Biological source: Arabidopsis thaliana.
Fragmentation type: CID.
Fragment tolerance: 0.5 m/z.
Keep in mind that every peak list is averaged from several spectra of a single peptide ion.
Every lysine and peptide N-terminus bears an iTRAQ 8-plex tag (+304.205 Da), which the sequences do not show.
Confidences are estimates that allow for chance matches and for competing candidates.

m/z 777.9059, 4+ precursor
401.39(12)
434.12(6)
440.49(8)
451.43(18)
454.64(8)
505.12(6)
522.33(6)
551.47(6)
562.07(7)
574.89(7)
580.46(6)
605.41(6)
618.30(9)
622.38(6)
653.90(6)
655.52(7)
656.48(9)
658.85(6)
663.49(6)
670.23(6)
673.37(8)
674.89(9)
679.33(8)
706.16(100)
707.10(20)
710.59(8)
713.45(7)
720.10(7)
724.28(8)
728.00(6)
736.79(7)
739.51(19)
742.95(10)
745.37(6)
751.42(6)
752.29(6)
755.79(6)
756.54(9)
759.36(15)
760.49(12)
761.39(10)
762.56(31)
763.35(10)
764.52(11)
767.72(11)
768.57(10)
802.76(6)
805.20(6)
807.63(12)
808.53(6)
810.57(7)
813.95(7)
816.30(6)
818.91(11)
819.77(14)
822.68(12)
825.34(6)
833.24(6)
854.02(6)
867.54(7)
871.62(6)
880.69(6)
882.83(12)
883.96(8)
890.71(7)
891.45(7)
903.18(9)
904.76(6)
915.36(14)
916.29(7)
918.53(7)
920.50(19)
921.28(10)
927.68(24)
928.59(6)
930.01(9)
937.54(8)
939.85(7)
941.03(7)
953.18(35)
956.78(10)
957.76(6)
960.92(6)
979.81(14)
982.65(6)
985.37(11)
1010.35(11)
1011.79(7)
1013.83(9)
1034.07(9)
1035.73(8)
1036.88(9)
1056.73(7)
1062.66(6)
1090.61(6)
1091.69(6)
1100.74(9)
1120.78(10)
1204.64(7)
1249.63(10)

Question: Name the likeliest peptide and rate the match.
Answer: MSVASFYNPGSDAEISPATSLVEK
Probability: 0.99
Runners-up: none close

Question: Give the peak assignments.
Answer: {"y16++": 953.18, "b5-H2O+": 762.56, "b6+": 927.68, "y11++": 739.51, "y1+": 451.43, "y17++": 1010.35, "y10++": 674.89, "b15++": 937.54, "y3+": 679.33, "b8+": 1204.64, "y2+": 580.46, "b3+": 622.38, "b6+ iso1": 928.59, "y18++": 1091.69, "b7+": 1090.61}